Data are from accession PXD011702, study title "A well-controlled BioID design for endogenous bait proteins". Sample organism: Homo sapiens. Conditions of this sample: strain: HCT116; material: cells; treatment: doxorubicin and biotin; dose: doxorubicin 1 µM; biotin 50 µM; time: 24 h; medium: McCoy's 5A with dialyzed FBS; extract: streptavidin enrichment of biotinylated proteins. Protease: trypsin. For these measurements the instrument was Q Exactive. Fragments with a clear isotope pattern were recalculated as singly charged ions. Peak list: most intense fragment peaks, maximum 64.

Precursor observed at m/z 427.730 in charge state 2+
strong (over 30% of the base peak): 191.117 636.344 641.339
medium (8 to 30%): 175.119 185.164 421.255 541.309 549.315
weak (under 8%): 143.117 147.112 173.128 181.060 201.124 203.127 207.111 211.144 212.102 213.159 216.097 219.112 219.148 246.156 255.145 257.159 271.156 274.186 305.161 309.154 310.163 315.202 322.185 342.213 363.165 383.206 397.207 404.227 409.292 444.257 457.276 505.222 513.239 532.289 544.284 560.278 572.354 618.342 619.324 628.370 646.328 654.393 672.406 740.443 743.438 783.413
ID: AFSQFVR
Match probability: 0.99
Alternative assignments: n/a
Calculated monoisotopic mass: 853.4446 Da; Backbone bonds with an ion: 6 of 6; Neutral mass: 853.445 Da
What each peak is: 175.12 y1; 191.12 a2; 216.10 internal SQ; 219.11 b2; 257.16 y2-NH3; 274.19 y2; 310.16 y5-NH3^2+; 363.17 internal FSQ; 383.21 y6-H2O^2+; 404.23 y3-NH3; 421.26 y3; 532.29 y4-NH3; 549.32 y4; 619.32 y5-NH3; 636.34 y5; 783.41 y6